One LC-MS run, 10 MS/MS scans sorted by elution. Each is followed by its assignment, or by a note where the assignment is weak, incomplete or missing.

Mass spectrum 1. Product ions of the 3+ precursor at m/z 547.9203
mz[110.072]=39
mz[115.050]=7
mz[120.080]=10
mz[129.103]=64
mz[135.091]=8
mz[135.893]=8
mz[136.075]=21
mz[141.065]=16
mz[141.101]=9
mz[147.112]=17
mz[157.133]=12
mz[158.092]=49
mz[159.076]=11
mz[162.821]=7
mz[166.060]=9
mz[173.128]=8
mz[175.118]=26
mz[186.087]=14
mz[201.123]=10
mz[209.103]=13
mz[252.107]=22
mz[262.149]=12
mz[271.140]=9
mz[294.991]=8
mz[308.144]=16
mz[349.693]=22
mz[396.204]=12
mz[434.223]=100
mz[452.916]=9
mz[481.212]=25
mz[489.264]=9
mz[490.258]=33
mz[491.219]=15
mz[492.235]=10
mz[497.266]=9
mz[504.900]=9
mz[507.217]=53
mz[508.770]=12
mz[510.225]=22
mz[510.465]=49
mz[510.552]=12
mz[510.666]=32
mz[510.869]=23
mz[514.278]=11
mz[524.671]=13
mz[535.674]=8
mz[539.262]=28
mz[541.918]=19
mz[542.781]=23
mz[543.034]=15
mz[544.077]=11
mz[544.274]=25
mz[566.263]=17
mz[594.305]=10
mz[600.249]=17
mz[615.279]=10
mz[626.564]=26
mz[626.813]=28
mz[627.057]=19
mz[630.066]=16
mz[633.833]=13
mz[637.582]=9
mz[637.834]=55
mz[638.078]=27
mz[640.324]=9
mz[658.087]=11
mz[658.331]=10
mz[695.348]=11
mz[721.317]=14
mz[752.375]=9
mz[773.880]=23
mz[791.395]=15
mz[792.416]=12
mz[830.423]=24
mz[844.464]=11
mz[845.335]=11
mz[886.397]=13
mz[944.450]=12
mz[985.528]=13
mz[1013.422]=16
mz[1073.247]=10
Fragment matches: y1 +R 175.118; y2 +S 262.149; y5 +SHE 615.279; y5^2+ 308.144; y7 +DD 845.335; y9 +PA 1013.422; y9^2+ 507.217; y11^2+ +GE 600.249; y12^2+ +K[GG] 721.317; y12^3+ 481.212; y13^3+ +S 510.225; b2 +LS 201.123; y1-17 158.092; a2 173.128; precursor-18^3+ 541.918; Imm-H 110.072
Matches:
  LSK[GG]GEPADDSHESR (0.99)
Modified residues: a diglycine remnant of ubiquitin on K3; Molecular formula: C65H104N22O28; Protein: Probable disease resistance protein At4g33300 (At4g33300, Q9SZA7); Protein positions: 387-400

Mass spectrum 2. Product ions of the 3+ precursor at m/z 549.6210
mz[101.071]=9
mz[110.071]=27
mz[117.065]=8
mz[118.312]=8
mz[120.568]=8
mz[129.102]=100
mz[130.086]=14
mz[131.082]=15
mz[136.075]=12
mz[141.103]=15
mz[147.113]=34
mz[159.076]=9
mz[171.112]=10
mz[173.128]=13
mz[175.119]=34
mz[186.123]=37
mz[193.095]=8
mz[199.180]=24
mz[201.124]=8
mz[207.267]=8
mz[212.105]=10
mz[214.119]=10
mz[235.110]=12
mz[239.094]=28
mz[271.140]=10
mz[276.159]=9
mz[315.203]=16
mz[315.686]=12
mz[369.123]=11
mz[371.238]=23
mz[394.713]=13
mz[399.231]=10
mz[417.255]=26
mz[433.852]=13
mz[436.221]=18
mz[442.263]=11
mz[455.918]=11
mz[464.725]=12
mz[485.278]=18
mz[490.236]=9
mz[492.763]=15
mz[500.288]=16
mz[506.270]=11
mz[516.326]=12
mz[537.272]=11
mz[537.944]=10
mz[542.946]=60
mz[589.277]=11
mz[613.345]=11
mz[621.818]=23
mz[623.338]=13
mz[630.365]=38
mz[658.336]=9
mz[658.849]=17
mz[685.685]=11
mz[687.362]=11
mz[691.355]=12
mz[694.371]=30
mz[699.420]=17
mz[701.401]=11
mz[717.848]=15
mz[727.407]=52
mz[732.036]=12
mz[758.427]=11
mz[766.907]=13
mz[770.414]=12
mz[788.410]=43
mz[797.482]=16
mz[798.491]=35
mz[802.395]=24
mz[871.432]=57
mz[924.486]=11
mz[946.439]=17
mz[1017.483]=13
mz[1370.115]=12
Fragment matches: y1 +R 175.119; y2 +K[GG] 417.255; y3 +V 516.326; y4 +N 630.365; y4^2+ 315.686; y5 +A 701.401; y6 +G 758.427; b4 442.263; b7 +TSG 687.362; b8 +D 802.395; b10 +SG 946.439; b11 +A 1017.483; y4-17 613.345; b10-18^2+ 464.725
Matches:
  KLEATSGDSGANVK[GG]R (0.99)
Modified residues: a diglycine remnant of ubiquitin on K14; Molecular formula: C66H115N23O26; Protein: V-type proton ATPase subunit G2 (VHA-G2, O82629); Protein positions: 56-70

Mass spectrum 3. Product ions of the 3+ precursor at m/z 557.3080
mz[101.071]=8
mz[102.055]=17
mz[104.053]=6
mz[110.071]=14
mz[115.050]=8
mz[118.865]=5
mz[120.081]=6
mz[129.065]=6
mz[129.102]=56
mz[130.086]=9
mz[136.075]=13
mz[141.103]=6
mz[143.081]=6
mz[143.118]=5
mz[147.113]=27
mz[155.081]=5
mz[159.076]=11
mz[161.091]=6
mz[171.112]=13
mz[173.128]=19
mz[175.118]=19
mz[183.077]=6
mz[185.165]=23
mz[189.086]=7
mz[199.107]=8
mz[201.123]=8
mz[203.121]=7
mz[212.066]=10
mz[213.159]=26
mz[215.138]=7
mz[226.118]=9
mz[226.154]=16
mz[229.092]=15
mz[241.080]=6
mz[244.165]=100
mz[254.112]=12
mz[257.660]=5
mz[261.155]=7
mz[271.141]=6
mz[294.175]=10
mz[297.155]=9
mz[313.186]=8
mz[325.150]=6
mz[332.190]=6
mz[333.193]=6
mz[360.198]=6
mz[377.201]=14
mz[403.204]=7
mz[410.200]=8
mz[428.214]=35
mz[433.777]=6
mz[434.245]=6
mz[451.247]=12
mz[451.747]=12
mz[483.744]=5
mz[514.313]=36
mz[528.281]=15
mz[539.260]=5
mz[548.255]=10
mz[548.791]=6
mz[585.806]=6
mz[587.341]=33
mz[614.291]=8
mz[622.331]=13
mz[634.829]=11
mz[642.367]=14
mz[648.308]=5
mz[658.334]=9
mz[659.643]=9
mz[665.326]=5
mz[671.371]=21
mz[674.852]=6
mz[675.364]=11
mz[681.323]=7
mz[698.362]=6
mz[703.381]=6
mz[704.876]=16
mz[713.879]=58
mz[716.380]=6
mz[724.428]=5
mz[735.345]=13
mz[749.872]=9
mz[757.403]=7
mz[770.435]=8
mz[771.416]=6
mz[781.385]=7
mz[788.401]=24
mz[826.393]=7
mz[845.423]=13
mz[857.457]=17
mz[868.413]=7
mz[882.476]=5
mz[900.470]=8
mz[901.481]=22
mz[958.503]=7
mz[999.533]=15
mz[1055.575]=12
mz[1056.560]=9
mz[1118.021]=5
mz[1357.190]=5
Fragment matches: y1 +K 147.113; y2 +P 244.165; y6 671.371; y7 +V 770.435; y13^2+ 771.416; b6 658.334; b7 +K[GG] 900.470; b8 +V 999.533; b12^2+ 713.879; y1-18 129.102; y1-17 130.086; y2-18 226.154; b2-18 226.118; b7-18 882.476; b12-18^2+ 704.876; int. PSK 313.186; int. PSKD 428.214; Imm-E 102.055
Matches:
  KDEATLK[GG]VPSKDPK (0.85)
Modified residues: a diglycine remnant of ubiquitin on K7; Molecular formula: C72H124N20O25; Protein: 26S proteasome non-ATPase regulatory subunit 2 homolog A (RPN1A, Q9SIV2); Protein positions: 16-29

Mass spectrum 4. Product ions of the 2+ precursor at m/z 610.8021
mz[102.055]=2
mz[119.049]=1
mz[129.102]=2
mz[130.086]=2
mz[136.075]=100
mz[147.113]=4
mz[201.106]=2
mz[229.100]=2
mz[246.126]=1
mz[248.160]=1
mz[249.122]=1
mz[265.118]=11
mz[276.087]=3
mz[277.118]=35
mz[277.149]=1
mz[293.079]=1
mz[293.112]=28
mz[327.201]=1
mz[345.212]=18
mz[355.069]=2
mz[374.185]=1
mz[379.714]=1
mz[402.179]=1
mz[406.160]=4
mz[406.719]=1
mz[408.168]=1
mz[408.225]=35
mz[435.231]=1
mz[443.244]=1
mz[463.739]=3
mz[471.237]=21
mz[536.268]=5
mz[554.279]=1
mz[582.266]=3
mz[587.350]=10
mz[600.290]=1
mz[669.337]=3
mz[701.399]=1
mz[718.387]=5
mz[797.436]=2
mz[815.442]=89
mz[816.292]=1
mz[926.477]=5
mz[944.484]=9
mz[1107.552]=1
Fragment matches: y1 +K 147.113; y2 +T 248.160; y3 +P 345.212; y4 +K[GG] 587.350; y5 +M 718.387; y6 +P 815.442; y6^2+ 408.225; y7 +E 944.484; y8 +Y 1107.552; y8^2+ 554.279; b2 +[Acetyl]-AY 277.118; b3 +E 406.160; y1-18 129.102; y1-17 130.086; y3-18 327.201; y6-18 797.436; y7-18 926.477; y7-18^2+ 463.739; a2 249.122; int. PM-28 201.106; int. PM 229.100; int. YE-28 265.118; int. YE 293.112; int. MK[GG] 374.185; int. PMK[GG] 471.237; int. PMK[GG]PT 669.337; Imm-E 102.055; Imm-Y 136.075
Matches:
  [Acetyl]-AYEPMK[GG]PTK (0.99)
Modified residues: acetylation on the N-terminus and a diglycine remnant of ubiquitin on K6; Molecular formula: C54H85N13O17S; Protein: Small ribosomal subunit protein uS10y (RPS20B, Q9STY6); Protein positions: 2-10

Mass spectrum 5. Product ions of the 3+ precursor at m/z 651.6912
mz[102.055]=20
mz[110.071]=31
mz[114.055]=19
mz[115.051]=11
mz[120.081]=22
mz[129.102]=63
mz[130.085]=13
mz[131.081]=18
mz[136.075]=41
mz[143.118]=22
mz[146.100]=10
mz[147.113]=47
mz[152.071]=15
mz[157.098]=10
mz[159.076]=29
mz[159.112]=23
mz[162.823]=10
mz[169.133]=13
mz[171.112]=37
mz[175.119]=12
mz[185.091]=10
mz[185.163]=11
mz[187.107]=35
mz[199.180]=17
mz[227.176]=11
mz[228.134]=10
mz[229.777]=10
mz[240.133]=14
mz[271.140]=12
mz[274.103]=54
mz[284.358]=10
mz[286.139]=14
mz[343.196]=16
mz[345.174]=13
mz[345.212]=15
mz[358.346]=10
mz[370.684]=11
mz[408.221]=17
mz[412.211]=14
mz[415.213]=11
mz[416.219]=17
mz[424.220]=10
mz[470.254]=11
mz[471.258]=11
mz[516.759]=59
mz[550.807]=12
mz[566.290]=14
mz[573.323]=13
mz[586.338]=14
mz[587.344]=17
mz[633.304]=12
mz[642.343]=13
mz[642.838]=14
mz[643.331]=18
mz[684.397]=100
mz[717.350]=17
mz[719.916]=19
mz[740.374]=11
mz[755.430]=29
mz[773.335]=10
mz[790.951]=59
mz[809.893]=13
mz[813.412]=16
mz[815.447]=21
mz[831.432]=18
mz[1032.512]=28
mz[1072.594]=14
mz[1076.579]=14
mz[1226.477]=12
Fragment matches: y1 +K 147.113; y5 573.323; y8 +KEK[GG] 1072.594; y9^2+ +V 586.338; y11^2+ +PV 684.397; y12^2+ +A 719.916; y13^2+ +A 755.430; y14^2+ +A 790.951; b2 +SA 159.076; b3 +D 274.103; y1-18 129.102; y1-17 130.085; y3-18 345.174; a2 131.081; int. AAP 240.133; int. ADV 286.139; Imm-E 102.055
Matches:
  SADVAAAPVVKEK[GG]PITDK (0.75)
  SADVAAAPVVK[GG]EKPITDK (0.20)

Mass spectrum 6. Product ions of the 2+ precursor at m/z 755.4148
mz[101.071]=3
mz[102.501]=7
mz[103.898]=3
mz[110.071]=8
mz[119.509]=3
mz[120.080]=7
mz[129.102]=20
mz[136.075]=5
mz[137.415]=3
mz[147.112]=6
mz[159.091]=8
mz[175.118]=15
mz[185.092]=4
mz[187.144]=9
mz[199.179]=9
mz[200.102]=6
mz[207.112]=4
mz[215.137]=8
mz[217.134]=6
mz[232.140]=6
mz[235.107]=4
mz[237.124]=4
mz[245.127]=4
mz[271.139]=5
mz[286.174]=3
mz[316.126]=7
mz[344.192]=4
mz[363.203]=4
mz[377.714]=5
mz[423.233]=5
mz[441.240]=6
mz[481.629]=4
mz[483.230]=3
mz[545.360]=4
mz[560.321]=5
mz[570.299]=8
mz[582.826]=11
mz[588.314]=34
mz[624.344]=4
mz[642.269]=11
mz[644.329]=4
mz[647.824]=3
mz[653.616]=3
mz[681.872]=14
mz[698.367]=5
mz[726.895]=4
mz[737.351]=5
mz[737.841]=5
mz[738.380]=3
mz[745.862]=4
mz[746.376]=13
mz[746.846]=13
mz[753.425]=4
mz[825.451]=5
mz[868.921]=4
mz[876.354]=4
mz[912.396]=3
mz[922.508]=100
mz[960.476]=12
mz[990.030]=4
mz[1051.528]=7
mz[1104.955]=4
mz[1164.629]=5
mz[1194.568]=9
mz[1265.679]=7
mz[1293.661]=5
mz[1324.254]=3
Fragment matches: y1 +R 175.118; y5 560.321; y7^2+ +PP 377.714; y8 +A 825.451; y9 +P 922.508; y10 +K[GG] 1164.629; y10^2+ 582.826; y11 +T 1265.679; y12^2+ +P 681.872; b2 +FP 245.127; b4 +TK[GG] 588.314; y11-18^2+ 624.344; b4-18 570.299; b6-18 738.380; a2 217.134; int. PS 185.092; int. QA 200.102; int. TK[GG] 344.192; int. PAPP 363.203; Imm-Q 101.071; Imm-F 120.080
Matches:
  FPTK[GG]PAPPSQAVR (0.99)
Modified residues: a diglycine remnant of ubiquitin on K4; Molecular formula: C68H108N20O19; Protein: RGG repeats nuclear RNA binding protein C (RGGC, Q9LVT8); Protein positions: 43-55

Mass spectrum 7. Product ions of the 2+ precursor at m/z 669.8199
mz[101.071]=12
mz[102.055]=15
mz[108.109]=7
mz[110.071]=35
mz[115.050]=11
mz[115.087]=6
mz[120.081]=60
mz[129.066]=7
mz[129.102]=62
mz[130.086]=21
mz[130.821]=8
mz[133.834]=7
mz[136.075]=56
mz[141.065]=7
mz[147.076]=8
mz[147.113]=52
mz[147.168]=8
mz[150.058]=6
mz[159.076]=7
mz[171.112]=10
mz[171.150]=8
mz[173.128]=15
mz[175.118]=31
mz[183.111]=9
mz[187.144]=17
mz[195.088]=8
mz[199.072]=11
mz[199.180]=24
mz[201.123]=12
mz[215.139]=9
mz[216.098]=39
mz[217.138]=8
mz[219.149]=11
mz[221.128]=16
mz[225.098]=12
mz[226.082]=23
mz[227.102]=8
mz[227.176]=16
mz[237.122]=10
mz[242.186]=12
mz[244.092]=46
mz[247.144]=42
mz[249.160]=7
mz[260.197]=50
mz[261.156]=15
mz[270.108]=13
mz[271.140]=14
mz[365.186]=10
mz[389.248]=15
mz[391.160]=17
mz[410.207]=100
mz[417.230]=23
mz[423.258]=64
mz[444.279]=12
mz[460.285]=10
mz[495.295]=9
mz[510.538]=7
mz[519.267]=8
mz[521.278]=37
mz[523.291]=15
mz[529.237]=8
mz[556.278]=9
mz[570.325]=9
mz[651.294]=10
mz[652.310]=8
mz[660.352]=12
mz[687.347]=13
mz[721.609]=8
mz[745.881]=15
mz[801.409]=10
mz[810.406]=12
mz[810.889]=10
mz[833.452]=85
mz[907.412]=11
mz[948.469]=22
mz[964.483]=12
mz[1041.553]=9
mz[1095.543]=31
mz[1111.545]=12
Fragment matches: y1 +K 147.113; y2 +K[GG] 389.248; y3 +A 460.285; y6 +PEF 833.452; y6^2+ 417.230; y7 +D 948.469; y8 +F 1095.543; b2 +NE 244.092; b3 +F 391.160; y1-18 129.102; y1-17 130.086; b2-18 226.082; a2 216.098; int. PEFAK[GG] 687.347; Imm-E 102.055; Imm-F 120.081
Matches:
  NEFDPEFAK[GG]K (0.99)
Modified residues: a diglycine remnant of ubiquitin on K9; Molecular formula: C60H87N15O20

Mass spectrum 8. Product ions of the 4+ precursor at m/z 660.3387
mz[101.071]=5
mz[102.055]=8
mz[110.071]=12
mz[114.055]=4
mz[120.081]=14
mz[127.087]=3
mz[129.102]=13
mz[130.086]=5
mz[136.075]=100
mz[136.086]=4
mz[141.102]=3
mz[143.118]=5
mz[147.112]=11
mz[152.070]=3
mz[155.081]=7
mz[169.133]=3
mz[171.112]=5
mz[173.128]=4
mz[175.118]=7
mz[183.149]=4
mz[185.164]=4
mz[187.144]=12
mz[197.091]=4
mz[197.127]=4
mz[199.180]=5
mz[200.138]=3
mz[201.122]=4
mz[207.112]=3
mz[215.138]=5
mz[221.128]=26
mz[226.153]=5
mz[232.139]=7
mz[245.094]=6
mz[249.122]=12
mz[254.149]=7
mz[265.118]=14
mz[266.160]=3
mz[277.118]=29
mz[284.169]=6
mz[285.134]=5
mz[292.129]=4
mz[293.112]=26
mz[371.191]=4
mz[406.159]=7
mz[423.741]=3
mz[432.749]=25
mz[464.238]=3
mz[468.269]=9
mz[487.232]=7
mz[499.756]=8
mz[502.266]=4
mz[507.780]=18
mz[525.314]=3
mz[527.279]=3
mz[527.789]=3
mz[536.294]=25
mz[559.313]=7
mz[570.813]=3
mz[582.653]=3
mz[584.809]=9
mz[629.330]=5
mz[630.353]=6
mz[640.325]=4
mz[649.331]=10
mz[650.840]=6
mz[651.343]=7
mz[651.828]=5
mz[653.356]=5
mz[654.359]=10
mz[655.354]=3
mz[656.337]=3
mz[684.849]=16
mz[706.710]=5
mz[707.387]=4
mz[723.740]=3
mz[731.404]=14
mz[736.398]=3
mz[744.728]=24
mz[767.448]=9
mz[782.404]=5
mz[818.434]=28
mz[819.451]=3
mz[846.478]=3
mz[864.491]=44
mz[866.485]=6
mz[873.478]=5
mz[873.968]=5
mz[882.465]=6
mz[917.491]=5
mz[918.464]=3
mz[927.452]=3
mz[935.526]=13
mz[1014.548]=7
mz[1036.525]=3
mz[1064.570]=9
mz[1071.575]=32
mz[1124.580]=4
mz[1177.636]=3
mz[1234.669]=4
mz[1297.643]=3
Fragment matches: y1 +K 147.112; y2 +H 284.169; y4 +QI 525.314; y5 +E 654.359; y6 +L 767.448; y7 +P 864.491; y7^2+ 432.749; y8 +A 935.526; y8^2+ 468.269; y9 +E 1064.570; y10 +L 1177.636; y11 +G 1234.669; y12^2+ +A 653.356; y15^2+ +PTK[GG] 873.478; y15^3+ 582.653; b2 +[Acetyl]-MA 245.094; y1-18 129.102; y1-17 130.086; y2-18 266.160; y7-18 846.478; y7-18^2+ 423.741; b16-18^2+ 927.452; int. LEQ 371.191; Imm-Q 101.071; Imm-E 102.055; Imm-H 110.071; Imm-Y 136.075
Matches:
  [Acetyl]-MAYEPMKPTK[GG]AGLEAPLEQIHK (0.90)
  [Acetyl]-MAYEPMK[GG]PTKAGLEAPLEQIHK (0.05)
Modified residues: acetylation on the N-terminus and a diglycine remnant of ubiquitin on K10; Molecular formula: C117H188N30O35S2; Protein: Small ribosomal subunit protein uS10y (RPS20B, Q9STY6); Protein positions: 1-22

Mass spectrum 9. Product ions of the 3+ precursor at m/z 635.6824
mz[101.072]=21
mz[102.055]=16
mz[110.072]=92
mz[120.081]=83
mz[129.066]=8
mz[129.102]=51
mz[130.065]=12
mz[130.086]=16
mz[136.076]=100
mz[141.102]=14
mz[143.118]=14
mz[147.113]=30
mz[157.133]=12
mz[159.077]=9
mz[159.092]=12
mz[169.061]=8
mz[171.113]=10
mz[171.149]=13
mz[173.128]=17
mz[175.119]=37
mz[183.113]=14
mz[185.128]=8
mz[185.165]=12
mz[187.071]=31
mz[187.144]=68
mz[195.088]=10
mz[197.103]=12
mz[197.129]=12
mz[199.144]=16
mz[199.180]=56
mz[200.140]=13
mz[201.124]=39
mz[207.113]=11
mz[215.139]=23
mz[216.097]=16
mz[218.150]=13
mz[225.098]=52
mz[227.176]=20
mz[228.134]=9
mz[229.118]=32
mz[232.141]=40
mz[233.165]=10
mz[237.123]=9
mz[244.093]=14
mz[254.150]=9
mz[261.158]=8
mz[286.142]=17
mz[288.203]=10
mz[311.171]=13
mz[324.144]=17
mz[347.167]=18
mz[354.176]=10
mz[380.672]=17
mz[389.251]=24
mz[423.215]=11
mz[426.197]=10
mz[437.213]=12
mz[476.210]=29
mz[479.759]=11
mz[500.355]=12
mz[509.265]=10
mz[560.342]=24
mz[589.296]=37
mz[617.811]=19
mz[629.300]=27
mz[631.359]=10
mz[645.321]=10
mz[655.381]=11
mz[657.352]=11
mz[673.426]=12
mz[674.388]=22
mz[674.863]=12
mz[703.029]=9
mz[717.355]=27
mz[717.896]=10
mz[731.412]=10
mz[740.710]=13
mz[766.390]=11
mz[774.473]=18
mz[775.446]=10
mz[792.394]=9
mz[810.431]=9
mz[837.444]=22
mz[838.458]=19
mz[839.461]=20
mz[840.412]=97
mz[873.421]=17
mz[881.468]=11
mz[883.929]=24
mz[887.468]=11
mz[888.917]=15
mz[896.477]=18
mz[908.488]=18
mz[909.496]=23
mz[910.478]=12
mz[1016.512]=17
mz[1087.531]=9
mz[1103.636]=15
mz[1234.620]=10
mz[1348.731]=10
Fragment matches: y1 +K 147.113; y2 +A 218.150; y6 560.342; y7 +L 673.426; y8 +T 774.473; y10 +SK[GG] 1103.636; y12^2+ +SA 631.359; y13 +S 1348.731; y14^2+ +L 731.412; y18^2+ 896.477; b2 +ID 229.118; b3 +G 286.142; y1-18 129.102; y1-17 130.086; y2-18 200.140; y18-18^2+ 887.468; b5-18 426.197; a2 201.124
Matches:
  IDGASLSSASK[GG]TLGTALAK (0.90)
Modified residues: a diglycine remnant of ubiquitin on K11; Molecular formula: C80H141N23O30

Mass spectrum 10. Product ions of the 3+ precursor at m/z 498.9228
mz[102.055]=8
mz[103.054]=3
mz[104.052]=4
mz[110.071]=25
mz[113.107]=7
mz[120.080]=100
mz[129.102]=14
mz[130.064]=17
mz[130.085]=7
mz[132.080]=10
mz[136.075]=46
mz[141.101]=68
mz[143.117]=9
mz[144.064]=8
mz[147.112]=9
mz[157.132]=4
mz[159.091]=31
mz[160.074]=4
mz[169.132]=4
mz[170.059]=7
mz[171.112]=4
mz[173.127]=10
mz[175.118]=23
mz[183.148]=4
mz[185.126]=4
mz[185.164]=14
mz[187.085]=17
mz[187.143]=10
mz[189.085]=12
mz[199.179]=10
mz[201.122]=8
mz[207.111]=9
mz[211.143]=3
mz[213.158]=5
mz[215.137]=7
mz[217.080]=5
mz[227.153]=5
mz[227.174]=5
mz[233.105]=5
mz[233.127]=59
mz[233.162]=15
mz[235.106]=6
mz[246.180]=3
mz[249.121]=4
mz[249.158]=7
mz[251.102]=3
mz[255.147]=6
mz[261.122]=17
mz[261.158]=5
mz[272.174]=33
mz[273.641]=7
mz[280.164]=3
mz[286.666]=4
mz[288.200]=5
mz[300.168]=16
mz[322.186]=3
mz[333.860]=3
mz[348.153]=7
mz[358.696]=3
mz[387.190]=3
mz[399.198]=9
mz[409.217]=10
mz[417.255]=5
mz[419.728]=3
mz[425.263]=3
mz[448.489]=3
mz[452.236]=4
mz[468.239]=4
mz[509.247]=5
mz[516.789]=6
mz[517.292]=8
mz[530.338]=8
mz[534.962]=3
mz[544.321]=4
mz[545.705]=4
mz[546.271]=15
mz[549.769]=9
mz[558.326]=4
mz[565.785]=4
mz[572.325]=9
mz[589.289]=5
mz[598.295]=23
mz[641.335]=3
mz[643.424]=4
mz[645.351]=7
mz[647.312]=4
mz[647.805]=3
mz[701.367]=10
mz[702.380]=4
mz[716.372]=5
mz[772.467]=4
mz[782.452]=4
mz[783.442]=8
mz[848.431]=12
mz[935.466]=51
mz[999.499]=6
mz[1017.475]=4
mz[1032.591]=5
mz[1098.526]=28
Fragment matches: y1 +R 175.118; y2 +L 288.200; y4 +FH 572.325; y4^2+ 286.666; y5 +E 701.367; y6 +F 848.431; y7 +S 935.466; y7^2+ 468.239; y8 +Y 1098.526; y8^2+ 549.769; y9^2+ +P 598.295; y9^3+ 399.198; b2 +IW 300.168; b5 +PYS 647.312; y9-18^2+ 589.289; a2 272.174; int. SF-28 207.111; int. PY-28 233.127; int. SF 235.106; int. YS 251.102; int. PY 261.122; int. PYS 348.153; Imm-E 102.055; Imm-H 110.071; Imm-F 120.080; Imm-Y 136.075; Imm-W 159.091
Matches:
  IWPYSFEFHLR (0.98)
Modified residues: none; Molecular formula: C75H99N17O16; Protein: glucose-6-phosphate 1-epimerase (At4g23730, A0A1P8B8W1); Protein positions: 134-144

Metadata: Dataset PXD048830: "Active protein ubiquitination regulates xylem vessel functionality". Origin (species): Arabidopsis thaliana. Urea lysis, filter-aided trypsin digestion, K-ε-GG immunoaffinity enrichment of ubiquitinated peptides, label-free; EASY-nLC 1200 C18 115 min gradient, Q Exactive Plus, data-dependent TOP15. Sample details: material: seedling; treatment: dexamethasone (DEX); dose: 10 uM; time: 6 h; medium: Murashige and Skoog medium; extract: ubiquitin remnant (K-ε-GG) peptide immunoprecipitation. The enzyme used for digestion was trypsin. The peptide ions were fragmented by HCD; the mass spectrometer was Q Exactive Plus.